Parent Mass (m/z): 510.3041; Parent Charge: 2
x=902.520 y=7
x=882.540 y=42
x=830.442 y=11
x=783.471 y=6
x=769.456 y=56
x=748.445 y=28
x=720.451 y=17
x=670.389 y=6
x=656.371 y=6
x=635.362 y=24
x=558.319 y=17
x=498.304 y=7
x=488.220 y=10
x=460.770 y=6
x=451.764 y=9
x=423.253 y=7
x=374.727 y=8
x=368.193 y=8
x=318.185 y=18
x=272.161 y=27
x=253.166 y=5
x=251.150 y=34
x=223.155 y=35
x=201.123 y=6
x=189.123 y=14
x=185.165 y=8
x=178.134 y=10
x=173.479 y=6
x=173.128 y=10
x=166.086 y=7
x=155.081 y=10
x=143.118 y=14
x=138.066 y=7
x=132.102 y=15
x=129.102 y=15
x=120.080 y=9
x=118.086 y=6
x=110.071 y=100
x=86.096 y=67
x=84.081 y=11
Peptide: HLLRDLPGV (confidence 0.99)
Modified residues: none
Theoretical neutral mass: 1018.5924 Da
Precursor error: +1.3 ppm
Explained intensity: 72%
Species: Homo sapiens
Neutral mass: 1018.594 Da
Residues the ladder does not order: R4-D5
Fragment matches:
x=902.520 y=7 [b8+]
x=882.540 y=42 [y8+]
x=830.442 y=11 [unassigned]
x=783.471 y=6 [unassigned]
x=769.456 y=56 [y7+]
x=748.445 y=28 [b6+]
x=720.451 y=17 [a6+]
x=670.389 y=6 [unassigned]
x=656.371 y=6 [y6+]
x=635.362 y=24 [b5+]
x=558.319 y=17 [unassigned]
x=498.304 y=7 [int LLRD]
x=488.220 y=10 [unassigned]
x=460.770 y=6 [unassigned]
x=451.764 y=9 [b8++]
x=423.253 y=7 [b7++]
x=374.727 y=8 [b6++]
x=368.193 y=8 [unassigned]
x=318.185 y=18 [b5++]
x=272.161 y=27 [y3+]
x=253.166 y=5 [unassigned]
x=251.150 y=34 [b2+]
x=223.155 y=35 [a2+]
x=201.123 y=6 [unassigned]
x=189.123 y=14 [unassigned]
x=185.165 y=8 [unassigned]
x=178.134 y=10 [unassigned]
x=173.479 y=6 [unassigned]
x=173.128 y=10 [unassigned]
x=166.086 y=7 [unassigned]
x=155.081 y=10 [int PG]
x=143.118 y=14 [unassigned]
x=138.066 y=7 [unassigned]
x=132.102 y=15 [unassigned]
x=129.102 y=15 [unassigned]
x=120.080 y=9 [unassigned]
x=118.086 y=6 [y1+]
x=110.071 y=100 [imm(H)]
x=86.096 y=67 [imm(L/I)]
x=84.081 y=11 [unassigned]

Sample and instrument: The biological source of the sample is Homo sapiens. Sample details: run type: fraction series; strain: SK-N-MC expressing HLA-A*02:01; material: cells; health: Ewing sarcoma; treatment: interferon gamma; dose: 100 IU/mL; time: 24 h; extract: HLA class I peptides (bb7.2 immunoprecipitation); fraction: 2. Was there a digestion step? No, the peptides were measured without protease treatment. The instrument was Orbitrap Fusion, and the fragmentation method was HCD.